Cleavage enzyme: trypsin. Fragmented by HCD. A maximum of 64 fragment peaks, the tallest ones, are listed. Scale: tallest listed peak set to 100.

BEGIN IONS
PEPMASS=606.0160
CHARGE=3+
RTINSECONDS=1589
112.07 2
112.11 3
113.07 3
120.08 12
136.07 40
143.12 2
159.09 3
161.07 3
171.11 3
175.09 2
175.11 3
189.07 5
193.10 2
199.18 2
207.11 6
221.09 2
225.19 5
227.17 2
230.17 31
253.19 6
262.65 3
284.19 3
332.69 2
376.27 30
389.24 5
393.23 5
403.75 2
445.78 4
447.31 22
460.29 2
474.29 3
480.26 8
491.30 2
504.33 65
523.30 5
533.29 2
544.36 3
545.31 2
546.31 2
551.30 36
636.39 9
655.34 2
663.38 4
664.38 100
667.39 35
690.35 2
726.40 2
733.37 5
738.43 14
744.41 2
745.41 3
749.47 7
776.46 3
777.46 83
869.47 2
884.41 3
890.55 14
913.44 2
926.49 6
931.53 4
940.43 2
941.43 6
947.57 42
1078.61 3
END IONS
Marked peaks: 136.07: imm(Y), 143.12: internal-LG-CO, 161.07: internal-GM-CO, 171.11: internal-LG, 189.07: internal-GM, 193.10: internal-YG-CO, 199.18: internal-LI-CO, 221.09: internal-YG, 227.17: internal-LI, 230.17: cleaved tag, 284.19: internal-ILG, 376.27: y1, 393.23: b1, 447.31: y2, 480.26: b2, 504.33: y3, 523.30: a3, 533.29: b3-H2O, 551.30: b3, 636.39: a4, 664.38: b4, 667.39: y4, 738.43: y5, 749.47: a5, 777.46: b5, 869.47: y6, 890.55: b6, 926.49: y7, 947.57: b7, 1078.61: b8
Suggested sequence: [TMT6plex]-YSALILGMAYGAK[TMT6plex]
Confidence: 75%
Next best: [TMT6plex]-YSALIIGMAYGAK[TMT6plex], probability 25%
Mass alone cannot separate the I and L versions.